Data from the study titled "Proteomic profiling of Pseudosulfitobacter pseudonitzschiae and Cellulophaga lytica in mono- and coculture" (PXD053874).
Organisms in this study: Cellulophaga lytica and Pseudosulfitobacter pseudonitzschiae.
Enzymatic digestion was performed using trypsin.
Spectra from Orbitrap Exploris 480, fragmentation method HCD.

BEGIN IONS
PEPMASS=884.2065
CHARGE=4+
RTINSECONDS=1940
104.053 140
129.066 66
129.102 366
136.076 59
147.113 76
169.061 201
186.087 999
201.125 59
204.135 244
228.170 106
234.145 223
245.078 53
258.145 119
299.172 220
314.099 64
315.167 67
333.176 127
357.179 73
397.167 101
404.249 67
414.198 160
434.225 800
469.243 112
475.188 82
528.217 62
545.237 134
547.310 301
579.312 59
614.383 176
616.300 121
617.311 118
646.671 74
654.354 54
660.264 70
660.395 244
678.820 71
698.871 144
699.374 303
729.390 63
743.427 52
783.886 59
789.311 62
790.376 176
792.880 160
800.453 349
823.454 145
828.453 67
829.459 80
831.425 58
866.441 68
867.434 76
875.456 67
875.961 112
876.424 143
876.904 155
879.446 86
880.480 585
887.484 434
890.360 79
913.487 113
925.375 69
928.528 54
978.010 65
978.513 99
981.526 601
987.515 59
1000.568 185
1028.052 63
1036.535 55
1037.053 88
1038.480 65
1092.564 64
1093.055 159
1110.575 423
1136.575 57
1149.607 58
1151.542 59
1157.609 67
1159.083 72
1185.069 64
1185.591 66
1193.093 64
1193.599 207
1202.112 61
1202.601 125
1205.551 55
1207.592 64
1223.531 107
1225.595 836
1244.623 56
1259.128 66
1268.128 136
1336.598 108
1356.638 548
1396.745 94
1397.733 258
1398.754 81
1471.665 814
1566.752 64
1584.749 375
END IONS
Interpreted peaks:
y1 +K	147.113
y2 +S	234.145
y4 +AV	404.249
y6 +PI	614.383
y7 +E	743.427
y8 +G	800.453
y9 +S	887.484
y10 +I	1000.568
y23²⁺	1207.592
b2 +VK	228.170
b20²⁺	1036.535
b23²⁺ +DES	1202.112
y1-H2O	129.102
b19-H2O²⁺	978.010
b19-NH3²⁺	978.513
b20-NH3²⁺	1028.052
b23-H2O²⁺	1193.093
b23-NH3²⁺	1193.599
b24-NH3²⁺	1259.128
imm(M)	104.053
imm(Y)	136.076
Candidate sequences:
#1 VKPGEKIPVDGYITEGSTTVDESMISGEPIAVSK (confidence 0.90)
Formula: C154H253N37O55S | Calculated mass: 3532.7858 Da | Share of listed intensity explained: 18% | Species: Cellulophaga lytica | Precursor neutral mass: 3532.797 Da | Residues the ladder does not order: V1-K2, P3-G11, Y12-V20, D21-S23, P29-I30, A31-V32